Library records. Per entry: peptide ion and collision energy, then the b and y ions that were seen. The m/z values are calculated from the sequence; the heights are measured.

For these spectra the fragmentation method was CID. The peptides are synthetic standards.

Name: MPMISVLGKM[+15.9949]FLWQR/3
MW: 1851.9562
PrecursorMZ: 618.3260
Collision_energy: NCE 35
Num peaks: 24
229.10 4 b2
303.18 2 y2
360.14 6 b3
448.73 3 y6 2+
473.23 4 b4
489.26 12 y3
512.77 2 y7 2+
541.28 8 y8 2+
552.78 3 b10 2+
560.26 2 b5
597.83 14 y9 2+
602.34 10 y4
647.36 4 y10 2+
659.33 4 b6
682.86 2 b12 2+
690.88 36 y11 2+
747.42 25 y12 2+
749.41 7 y5
772.41 3 b7
812.94 42 y13 2+
829.43 10 b8
861.47 100 y14 2+
896.44 4 y6
957.53 3 b9

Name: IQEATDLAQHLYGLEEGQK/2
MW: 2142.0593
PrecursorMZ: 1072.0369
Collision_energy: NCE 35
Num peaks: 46
332.19 7 y3
371.19 3 b3
442.23 5 b4
461.24 12 y4
543.28 2 b5
554.28 2 b10 2+
587.30 1 y10 2+
590.28 21 y5
658.30 9 b6
686.85 2 y12 2+
703.36 11 y6
720.86 2 b13 2+
743.39 13 y13 2+
760.38 75 y7
771.39 8 b7
777.40 3 b14 2+
800.90 6 y14 2+
841.92 3 b15 2+
842.43 19 b8
851.43 12 y15 2+
886.94 42 y16 2+
906.44 6 b16 2+
923.45 76 y8
934.95 6 b17 2+
951.47 47 y17 2+
970.48 11 b9
998.98 11 b18 2+
1015.49 8 y18 2+
1036.53 62 y9
1107.54 33 b10
1173.59 100 y10
1220.63 65 b11
1301.65 43 y11
1372.69 76 y12
1383.69 78 b12
1440.71 14 b13
1485.77 58 y13
1553.80 46 b14
1600.80 20 y14
1682.84 30 b15
1701.84 13 y15
1772.88 6 y16
1811.88 25 b16
1868.90 7 b17
1901.92 8 y17
1996.96 3 b18

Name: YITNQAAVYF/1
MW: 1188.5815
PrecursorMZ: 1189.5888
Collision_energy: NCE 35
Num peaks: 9
492.25 2 b4
620.30 6 b5
691.34 9 b6
698.35 4 y6
762.38 16 b7
812.39 4 y7
861.45 100 b8
913.44 1 y8
1024.51 95 b9

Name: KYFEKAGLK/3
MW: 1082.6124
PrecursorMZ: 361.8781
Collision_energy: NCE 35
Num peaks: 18
130.60 4 y2 2+
147.11 6 y1
194.63 7 y4 2+
258.68 9 y5 2+
260.20 1 y2
292.17 3 b2
317.22 11 y3
348.69 2 b5 2+
384.21 2 b6 2+
388.26 22 y4
396.73 19 y7 2+
439.23 2 b3
469.26 21 b8 2+
478.27 100 y8 2+
516.35 3 y5
568.28 7 b4
645.39 4 y6
696.37 3 b5

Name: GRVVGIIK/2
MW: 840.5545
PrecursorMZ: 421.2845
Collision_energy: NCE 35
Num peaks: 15
147.11 25 y1
214.13 3 b2
260.20 19 y2
291.69 20 b6 2+
313.20 3 b3
348.23 1 b7 2+
373.28 2 y3
392.77 11 y7 2+
412.27 19 b4
430.30 5 y4
469.29 6 b5
529.37 4 y5
582.37 89 b6
628.44 7 y6
695.46 100 b7

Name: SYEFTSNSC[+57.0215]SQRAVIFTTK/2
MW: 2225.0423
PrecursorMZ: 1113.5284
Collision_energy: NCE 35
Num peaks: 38
349.21 6 y3
380.15 3 b3
496.28 17 y4
575.83 3 y10 2+
609.36 20 y5
628.26 9 b5
699.36 6 y12 2+
708.43 3 y6
715.29 6 b6
724.30 11 b12 2+
756.39 11 y13 2+
779.47 11 y7
799.90 9 y14 2+
809.35 11 b14 2+
850.43 11 y15 2+
865.89 9 b15 2+
916.37 14 b8
923.96 31 y16 2+
935.57 11 y8
939.43 9 b16 2+
988.48 17 y17 2+
989.95 9 b17 2+
1040.48 37 b18 2+
1063.63 54 y9
1070.01 100 y18 2+
1076.40 34 b9
1150.66 14 y10
1310.69 11 y11
1397.72 9 y12
1447.59 23 b12
1511.76 11 y13
1518.63 6 b13
1598.80 11 y14
1617.70 71 b14
1699.84 6 y15
1730.78 89 b15
1877.85 14 b16
1978.90 17 b17

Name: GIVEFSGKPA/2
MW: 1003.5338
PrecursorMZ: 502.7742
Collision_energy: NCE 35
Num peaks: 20
171.11 3 b2
187.11 55 y2
270.18 4 b3
303.67 1 y6 2+
315.20 5 y3
368.19 1 y7 2+
372.22 13 y4
399.22 7 b4
409.72 3 b8 2+
417.72 15 y8 2+
458.25 5 b9 2+
459.26 19 y5
474.26 12 y9 2+
546.29 8 b5
606.32 15 y6
633.32 19 b6
690.35 9 b7
735.37 11 y7
818.44 100 b8
834.44 6 y8

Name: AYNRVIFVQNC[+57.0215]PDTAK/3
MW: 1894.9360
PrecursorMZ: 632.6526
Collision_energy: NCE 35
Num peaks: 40
218.15 1 y2
235.11 2 b2
253.13 1 b4 2+
266.14 2 y5 2+
302.66 2 b5 2+
319.20 4 y3
346.16 6 y6 2+
359.21 8 b6 2+
403.18 18 y7 2+
432.74 30 b7 2+
434.22 4 y4
467.21 27 y8 2+
482.27 47 b8 2+
505.25 8 b4
516.74 31 y9 2+
531.28 69 y5
546.30 43 b9 2+
590.28 73 y10 2+
603.32 47 b10 2+
604.32 29 b5
646.82 5 y11 2+
683.34 67 b11 2+
691.31 49 y6
696.35 2 y12 2+
717.40 64 b6
731.87 3 b12 2+
774.40 5 y13 2+
789.38 10 b13 2+
805.35 100 y7
831.43 27 y14 2+
839.90 16 b14 2+
864.47 54 b7
875.42 29 b15 2+
912.96 2 y15 2+
933.41 63 y8
963.54 33 b8
1032.48 8 y9
1091.60 11 b9
1179.55 11 y10
1205.64 2 b10

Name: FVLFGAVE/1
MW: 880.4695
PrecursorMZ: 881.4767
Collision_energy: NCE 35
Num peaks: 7
360.23 2 b3
375.19 4 y4
507.30 3 b4
522.26 14 y5
564.32 4 b5
635.36 60 b6
734.41 100 y7

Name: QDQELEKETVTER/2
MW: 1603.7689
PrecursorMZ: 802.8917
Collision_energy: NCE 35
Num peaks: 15
372.15 22 b3
405.21 22 y3
501.19 33 b4
504.28 22 y4
605.33 44 y5
617.32 22 y10 2+
651.31 22 b11 2+
681.35 100 y11 2+
734.37 44 y6
738.86 67 y12 2+
743.32 22 b6
862.46 67 y7
991.51 56 y8
1104.59 33 y9
1430.66 44 b12